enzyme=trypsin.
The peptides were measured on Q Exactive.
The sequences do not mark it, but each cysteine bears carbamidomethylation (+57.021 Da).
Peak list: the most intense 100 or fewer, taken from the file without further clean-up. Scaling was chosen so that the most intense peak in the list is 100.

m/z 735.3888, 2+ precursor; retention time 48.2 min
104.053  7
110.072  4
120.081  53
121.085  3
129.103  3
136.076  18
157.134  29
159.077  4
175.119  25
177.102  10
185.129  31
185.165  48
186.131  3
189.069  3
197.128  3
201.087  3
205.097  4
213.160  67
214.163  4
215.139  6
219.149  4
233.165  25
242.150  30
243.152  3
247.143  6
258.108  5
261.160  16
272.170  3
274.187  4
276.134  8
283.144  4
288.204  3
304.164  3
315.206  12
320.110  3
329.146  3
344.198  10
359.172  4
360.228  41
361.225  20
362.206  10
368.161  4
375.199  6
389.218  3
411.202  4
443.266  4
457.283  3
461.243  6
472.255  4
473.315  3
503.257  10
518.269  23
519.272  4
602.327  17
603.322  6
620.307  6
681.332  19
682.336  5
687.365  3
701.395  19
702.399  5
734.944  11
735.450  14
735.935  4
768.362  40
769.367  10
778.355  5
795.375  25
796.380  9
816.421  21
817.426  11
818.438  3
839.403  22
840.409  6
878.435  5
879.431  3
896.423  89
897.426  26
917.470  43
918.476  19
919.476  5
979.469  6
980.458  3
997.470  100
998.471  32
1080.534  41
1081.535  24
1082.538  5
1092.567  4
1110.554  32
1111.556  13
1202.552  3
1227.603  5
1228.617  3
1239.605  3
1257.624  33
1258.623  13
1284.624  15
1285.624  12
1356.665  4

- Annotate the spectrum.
  120.081: imm. F
121.085: imm. F M+1
136.076: imm. Y
159.077: TG internal
175.119: y1+
185.165: a2+
197.128: LT-H2O internal
213.160: b2+
214.163: b2+ M+1
215.139: LT internal
219.149: VF-CO internal
233.165: FL-CO internal
247.143: VF internal
261.160: FL internal
344.198: FLT-H2O internal
360.228: b3+
362.206: FLT internal
411.202: y9-H2O++
461.243: y5+
473.315: b4+
518.269: y6+
519.272: y6+ M+1
620.307: y13-H2O++
681.332: y7+
682.336: y7+ M+1
768.362: y8+
769.367: y8+ M+1
839.403: y9+
840.409: y9+ M+1
896.423: y10+
897.426: y10+ M+1
979.469: y11-H2O+
997.470: y11+
998.471: y11+ M+1
1110.554: y12+
1111.556: y12+ M+1
1239.605: y13-H2O+
1257.624: y13+
1258.623: y13+ M+1

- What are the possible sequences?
  LVFLTGASYGGSAAR (confidence 99%)

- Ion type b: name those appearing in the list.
  b2, b3 and b4.

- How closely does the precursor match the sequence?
  The calculated value is m/z 735.3910, and the resulting error is -3.0 ppm.